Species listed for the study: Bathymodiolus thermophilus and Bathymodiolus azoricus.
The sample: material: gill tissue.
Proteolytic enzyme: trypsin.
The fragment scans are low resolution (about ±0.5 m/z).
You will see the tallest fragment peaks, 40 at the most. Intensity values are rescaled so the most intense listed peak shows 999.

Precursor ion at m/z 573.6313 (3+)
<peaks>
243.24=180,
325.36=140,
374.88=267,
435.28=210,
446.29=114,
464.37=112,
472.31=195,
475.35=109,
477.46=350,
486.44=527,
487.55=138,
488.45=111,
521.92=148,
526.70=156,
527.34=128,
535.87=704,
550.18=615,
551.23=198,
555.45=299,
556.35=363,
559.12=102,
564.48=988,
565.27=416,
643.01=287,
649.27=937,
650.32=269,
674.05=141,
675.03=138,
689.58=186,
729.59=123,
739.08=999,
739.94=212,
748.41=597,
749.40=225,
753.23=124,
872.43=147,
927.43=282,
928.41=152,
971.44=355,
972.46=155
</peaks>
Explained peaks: [(435.28, "y(5)"), (550.18, "y(6) +D"), (649.27, "y(7) +V"), (325.36, "y(7)^2"), (748.41, "y(8) +V"), (374.88, "y(8)^2"), (689.58, "y(14)^2"), (739.08, "y(15)^2 +V"), (243.24, "b(2) +IE"), (527.34, "b(5) +VGK"), (872.43, "b(8) +DET"), (971.44, "b(9) +V"), (486.44, "b(9)^2"), (535.87, "b(10)^2 +V"), (643.01, "b(12)^2 +VD"), (477.46, "b(9)-H2O^2"), (551.23, "y(6) isotope"), (650.32, "y(7) isotope"), (749.40, "y(8) isotope"), (972.46, "b(9) isotope")]
Likeliest peptide: IEVGKDETVVVDGSGSK
Match probability: 0.99
Other candidates: none in contention
Modified residues: none; Chemical formula: C72H123N19O29; Mass error: -0.8 ppm; Share of listed intensity explained: 63%; Cleavages seen: 8 of 16; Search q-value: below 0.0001; Observed mass: 1717.872 Da